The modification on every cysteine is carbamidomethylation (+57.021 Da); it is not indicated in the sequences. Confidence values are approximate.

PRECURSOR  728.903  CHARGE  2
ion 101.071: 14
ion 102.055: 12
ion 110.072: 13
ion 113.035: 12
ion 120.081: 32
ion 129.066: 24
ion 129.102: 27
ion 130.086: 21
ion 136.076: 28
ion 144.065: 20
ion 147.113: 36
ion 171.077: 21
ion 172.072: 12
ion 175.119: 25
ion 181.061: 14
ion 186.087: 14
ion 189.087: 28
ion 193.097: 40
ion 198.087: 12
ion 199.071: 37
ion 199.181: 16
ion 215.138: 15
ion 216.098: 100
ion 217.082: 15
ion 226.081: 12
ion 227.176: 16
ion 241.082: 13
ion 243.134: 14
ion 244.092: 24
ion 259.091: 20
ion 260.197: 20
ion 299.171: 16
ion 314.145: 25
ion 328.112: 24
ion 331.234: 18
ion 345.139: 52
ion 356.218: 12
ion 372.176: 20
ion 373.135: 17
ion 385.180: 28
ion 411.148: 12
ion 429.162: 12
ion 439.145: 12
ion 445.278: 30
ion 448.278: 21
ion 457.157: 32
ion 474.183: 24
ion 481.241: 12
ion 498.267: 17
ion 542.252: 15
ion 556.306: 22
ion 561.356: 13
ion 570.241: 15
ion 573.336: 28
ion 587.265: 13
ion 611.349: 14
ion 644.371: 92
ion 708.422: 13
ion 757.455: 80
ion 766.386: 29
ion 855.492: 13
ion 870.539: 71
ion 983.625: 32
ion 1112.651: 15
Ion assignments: 870.54 y8 | 345.14 a3 | 147.11 y1 | 983.63 y9 | 457.16 b4-NH3 | 129.10 y1-H2O | 474.18 b4 | 130.09 y1-NH3 | 373.14 b3 | 570.24 b5-NH3 | 217.08 a2 | 101.07 immonium Q | 587.27 b5 | 102.06 a1
Suggested sequence: EDQTLKPGKVDVK
Certainty: 55%
Neutral mass: 1455.791 Da

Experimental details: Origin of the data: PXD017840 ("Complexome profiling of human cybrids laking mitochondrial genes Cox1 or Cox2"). The sample material stems from Homo sapiens. Sample details: run type: fraction series; strain: 143B osteosarcoma-derived cybrid; genotype: lacking mitochondrial MT-CO1 (Cox1); extract: blue-native gel slice, in-gel tryptic digest; fraction: 31. Protein digestion was performed with trypsin. Acquisition: HCD on Q Exactive.